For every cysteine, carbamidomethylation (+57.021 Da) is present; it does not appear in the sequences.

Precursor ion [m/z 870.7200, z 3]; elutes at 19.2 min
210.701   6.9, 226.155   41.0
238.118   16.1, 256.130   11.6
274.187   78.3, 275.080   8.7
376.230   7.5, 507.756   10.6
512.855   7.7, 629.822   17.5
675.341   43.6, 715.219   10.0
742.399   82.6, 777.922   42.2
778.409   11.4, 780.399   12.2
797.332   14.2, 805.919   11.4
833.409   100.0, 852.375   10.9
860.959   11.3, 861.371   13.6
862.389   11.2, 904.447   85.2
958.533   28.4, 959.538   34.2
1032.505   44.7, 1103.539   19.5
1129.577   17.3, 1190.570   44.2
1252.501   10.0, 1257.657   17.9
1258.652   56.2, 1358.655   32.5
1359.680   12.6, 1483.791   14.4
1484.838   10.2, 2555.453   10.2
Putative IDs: {"GLKEQCTGGCCPASAQAGTGQTDVR isolated at M+1": "very likely, 85%", "GLKEQ(+0.98)CTGGCCPASAQAGTGQTDVR": "long shot, 5%"}
Modified residues: only the fixed ones; Intensity explained: 49%; Organism: Homo sapiens; Measured neutral mass: 2609.138 Da (M+1 peak); Order not shown by the fragments: G1-C11, P12-A13, G18-T19, G20-D23, V24-R25
Fragment annotation, taking the likeliest candidate: 833.409 [y8+] | 904.447 [y9+] | 274.187 [y2+] | 1032.505 [y10+] | 1190.570 [y12+] | 675.341 [y6+] | 1358.655 [y14+] | 1103.539 [y11+] | 238.118 [internal PAS-H2O] | 256.130 [internal PAS] | 507.756 [y10-H2O++] | 275.080 [internal GGC]

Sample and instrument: The sample derives from Homo sapiens. The sample: material: saphenous vein tissue; clinical group: normal saphenous vein; extract: 0.5 M NaCl extract. The proteins were cleaved with trypsin. Spectra were acquired by HCD fragmentation.